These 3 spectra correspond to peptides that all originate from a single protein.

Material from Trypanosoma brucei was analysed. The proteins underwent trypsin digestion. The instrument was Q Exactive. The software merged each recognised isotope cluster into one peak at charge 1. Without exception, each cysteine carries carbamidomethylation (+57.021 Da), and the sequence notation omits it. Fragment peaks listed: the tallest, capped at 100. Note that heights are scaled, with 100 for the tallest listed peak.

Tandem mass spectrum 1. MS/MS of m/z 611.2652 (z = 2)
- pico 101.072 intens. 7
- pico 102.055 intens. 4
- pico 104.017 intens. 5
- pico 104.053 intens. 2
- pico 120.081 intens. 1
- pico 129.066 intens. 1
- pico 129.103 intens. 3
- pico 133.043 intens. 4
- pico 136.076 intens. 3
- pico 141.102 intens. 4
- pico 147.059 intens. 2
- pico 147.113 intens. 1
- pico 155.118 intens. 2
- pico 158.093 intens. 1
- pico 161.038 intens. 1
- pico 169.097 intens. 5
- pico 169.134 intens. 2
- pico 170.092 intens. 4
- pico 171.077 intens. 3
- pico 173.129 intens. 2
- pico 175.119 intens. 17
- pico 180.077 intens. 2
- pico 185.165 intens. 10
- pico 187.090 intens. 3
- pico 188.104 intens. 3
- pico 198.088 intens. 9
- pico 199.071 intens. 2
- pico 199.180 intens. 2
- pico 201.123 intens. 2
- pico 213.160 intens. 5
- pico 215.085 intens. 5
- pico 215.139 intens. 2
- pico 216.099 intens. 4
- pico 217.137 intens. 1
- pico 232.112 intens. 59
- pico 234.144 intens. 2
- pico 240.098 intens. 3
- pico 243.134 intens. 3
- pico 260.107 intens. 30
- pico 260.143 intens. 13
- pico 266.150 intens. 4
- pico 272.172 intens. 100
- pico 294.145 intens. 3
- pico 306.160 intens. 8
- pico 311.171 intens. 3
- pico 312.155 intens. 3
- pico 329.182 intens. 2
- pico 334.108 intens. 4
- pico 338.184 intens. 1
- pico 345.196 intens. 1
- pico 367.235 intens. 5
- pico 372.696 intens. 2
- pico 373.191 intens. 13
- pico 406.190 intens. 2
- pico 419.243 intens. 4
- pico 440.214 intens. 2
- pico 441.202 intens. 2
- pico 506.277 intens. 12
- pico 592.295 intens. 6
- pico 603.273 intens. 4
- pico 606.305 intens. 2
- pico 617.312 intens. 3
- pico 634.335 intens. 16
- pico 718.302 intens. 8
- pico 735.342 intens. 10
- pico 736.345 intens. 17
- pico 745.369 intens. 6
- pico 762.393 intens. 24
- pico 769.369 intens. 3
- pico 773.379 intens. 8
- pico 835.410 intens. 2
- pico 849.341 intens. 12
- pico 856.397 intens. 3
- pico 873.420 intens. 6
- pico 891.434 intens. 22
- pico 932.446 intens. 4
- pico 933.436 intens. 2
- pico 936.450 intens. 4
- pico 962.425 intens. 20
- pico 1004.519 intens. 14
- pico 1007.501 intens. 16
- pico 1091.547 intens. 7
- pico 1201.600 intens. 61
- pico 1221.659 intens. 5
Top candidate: CVLMDTDDPR
Conf.: 99%
Alternative assignments: n/a
Ion assignments: [(104.053, "immonium M"), (133.043, "a(1)"), (158.093, "y(1)-NH3"), (175.119, "y(1)"), (232.112, "a(2)"), (260.107, "b(2)"), (272.172, "y(2)"), (345.196, "a(3)"), (373.191, "b(3)"), (603.273, "y(5)"), (718.302, "y(6)"), (849.341, "y(7)"), (962.425, "y(8)")]

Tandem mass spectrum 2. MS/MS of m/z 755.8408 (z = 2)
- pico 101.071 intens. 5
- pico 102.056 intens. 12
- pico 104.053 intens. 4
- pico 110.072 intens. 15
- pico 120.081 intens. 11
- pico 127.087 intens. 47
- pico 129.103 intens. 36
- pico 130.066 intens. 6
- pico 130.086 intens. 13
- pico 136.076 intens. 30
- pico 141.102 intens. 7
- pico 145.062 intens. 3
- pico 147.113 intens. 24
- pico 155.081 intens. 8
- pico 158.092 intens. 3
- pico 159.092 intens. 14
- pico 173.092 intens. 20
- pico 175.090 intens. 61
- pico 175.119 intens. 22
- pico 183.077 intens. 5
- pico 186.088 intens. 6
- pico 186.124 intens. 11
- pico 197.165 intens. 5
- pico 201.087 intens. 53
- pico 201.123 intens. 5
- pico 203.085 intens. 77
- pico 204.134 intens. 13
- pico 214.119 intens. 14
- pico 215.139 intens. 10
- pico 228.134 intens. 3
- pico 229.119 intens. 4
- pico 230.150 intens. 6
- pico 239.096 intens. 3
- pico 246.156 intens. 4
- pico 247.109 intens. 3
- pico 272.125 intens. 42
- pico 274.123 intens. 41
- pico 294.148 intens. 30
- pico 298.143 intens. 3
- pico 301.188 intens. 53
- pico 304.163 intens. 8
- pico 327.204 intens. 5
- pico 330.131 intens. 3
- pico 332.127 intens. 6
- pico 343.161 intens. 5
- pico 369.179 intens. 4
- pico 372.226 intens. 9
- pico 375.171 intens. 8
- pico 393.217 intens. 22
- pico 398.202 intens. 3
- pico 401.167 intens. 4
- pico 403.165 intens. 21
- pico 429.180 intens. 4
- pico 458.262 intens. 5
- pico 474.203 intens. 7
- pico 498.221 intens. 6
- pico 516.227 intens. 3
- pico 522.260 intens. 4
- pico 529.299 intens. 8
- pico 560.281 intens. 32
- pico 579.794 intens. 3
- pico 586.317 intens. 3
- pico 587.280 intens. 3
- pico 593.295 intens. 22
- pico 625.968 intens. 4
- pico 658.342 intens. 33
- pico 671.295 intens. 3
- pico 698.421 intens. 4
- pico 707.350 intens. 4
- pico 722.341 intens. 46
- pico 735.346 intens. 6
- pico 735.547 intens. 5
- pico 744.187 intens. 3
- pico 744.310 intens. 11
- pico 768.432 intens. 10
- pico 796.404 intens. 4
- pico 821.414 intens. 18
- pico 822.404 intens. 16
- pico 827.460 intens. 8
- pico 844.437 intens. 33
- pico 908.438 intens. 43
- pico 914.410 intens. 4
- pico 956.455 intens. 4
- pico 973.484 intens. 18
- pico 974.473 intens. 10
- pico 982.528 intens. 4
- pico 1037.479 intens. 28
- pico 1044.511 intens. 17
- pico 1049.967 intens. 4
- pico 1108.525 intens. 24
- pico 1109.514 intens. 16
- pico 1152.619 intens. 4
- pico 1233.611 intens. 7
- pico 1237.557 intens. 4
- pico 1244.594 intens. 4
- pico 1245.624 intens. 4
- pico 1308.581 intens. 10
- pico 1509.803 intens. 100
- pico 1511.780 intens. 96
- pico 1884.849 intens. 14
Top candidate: AMAEAESVEAEVM[+15.9949]K
Conf.: 99%
Alternative assignments: n/a
Ion assignments: [(102.056, "immonium E"), (104.053, "immonium M"), (129.103, "y(1)-H2O"), (130.086, "y(1)-NH3"), (147.113, "y(1)"), (175.090, "a(2)"), (203.085, "b(2)"), (230.150, "y(2)-CH4SO"), (272.125, "int AEA"), (274.123, "b(3)"), (294.148, "y(2)"), (330.131, "int EAE"), (332.127, "int MAE"), (375.171, "a(4)"), (393.217, "y(3)"), (401.167, "int AEAE"), (403.165, "b(4)"), (458.262, "y(4)-CH4SO"), (474.203, "b(5)"), (522.260, "y(4)"), (529.299, "y(5)-CH4SO"), (593.295, "y(5)"), (658.342, "y(6)-CH4SO"), (722.341, "y(6)"), (821.414, "y(7)"), (844.437, "y(8)-CH4SO"), (908.438, "y(8)"), (973.484, "y(9)-CH4SO"), (1037.479, "y(9)"), (1108.525, "y(10)"), (1237.557, "y(11)"), (1244.594, "y(12)-CH4SO")]

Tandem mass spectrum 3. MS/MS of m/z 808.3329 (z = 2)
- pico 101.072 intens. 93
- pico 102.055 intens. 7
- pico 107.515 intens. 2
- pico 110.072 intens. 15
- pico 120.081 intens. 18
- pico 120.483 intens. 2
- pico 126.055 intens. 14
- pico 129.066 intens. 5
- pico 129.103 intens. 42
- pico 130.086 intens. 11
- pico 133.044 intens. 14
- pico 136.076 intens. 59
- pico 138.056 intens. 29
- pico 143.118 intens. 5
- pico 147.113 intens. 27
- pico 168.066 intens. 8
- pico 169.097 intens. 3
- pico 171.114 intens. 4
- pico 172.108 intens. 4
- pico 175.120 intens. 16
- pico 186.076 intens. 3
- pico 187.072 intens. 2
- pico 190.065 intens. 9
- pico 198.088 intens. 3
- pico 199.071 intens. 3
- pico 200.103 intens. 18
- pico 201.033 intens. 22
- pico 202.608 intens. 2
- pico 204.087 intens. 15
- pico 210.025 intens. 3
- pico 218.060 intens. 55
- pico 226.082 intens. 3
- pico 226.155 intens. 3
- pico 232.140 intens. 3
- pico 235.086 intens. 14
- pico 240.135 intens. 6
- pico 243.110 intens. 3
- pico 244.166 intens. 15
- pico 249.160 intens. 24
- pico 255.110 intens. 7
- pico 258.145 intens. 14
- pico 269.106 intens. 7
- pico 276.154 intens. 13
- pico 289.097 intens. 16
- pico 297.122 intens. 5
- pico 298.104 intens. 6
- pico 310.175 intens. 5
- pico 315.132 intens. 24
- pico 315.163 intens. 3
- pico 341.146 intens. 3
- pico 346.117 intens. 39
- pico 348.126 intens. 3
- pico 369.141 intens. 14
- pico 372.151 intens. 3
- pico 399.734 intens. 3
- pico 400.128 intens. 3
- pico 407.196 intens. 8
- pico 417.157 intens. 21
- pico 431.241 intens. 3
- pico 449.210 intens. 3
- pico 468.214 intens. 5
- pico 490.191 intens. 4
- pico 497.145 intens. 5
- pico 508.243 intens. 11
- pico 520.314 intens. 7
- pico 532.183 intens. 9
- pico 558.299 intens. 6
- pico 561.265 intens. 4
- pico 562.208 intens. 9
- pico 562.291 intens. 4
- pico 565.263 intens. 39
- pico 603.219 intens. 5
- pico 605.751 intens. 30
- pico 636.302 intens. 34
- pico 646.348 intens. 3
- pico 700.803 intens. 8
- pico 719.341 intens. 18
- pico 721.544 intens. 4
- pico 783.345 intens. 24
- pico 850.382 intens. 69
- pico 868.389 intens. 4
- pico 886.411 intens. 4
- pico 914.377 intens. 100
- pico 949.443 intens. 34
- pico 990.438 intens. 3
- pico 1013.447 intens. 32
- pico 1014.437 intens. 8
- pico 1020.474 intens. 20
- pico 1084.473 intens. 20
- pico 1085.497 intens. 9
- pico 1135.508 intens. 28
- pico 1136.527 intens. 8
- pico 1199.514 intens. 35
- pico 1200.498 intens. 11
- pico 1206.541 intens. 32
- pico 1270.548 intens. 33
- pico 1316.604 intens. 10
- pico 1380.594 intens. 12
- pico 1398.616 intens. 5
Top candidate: GCQADAVMM[+15.9949]AGTMEK
Conf.: 95%
Alternative assignments: n/a
Ion assignments: [(101.072, "immonium Q"), (102.055, "immonium E"), (129.103, "y(1)-H2O"), (130.086, "y(1)-NH3"), (133.044, "immonium C(cam)"), (147.113, "y(1)"), (190.065, "a(2)"), (218.060, "b(2)"), (258.145, "y(2)-H2O"), (276.154, "y(2)"), (315.132, "int QAD"), (346.117, "b(3)"), (400.128, "b(4)-NH3"), (407.196, "y(3)"), (417.157, "b(4)"), (508.243, "y(4)"), (532.183, "b(5)"), (565.263, "y(5)"), (603.219, "b(6)"), (636.302, "y(6)"), (719.341, "y(7)-CH4SO"), (783.345, "y(7)"), (850.382, "y(8)-CH4SO"), (914.377, "y(8)"), (949.443, "y(9)-CH4SO"), (1013.447, "y(9)"), (1084.473, "y(10)"), (1135.508, "y(11)-CH4SO"), (1199.514, "y(11)"), (1270.548, "y(12)"), (1380.594, "y(13)-H2O"), (1398.616, "y(13)")]

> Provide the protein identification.
Metacaspase (Tb11.02.0730, Q386I9).

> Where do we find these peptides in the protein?
AMAEAESVEAEVMK (61-74), GCQADAVMMAGTMEK (101-115), CVLMDTDDPR (124-133).

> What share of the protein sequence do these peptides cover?
They account for 39 of the protein's 372 residues (10%).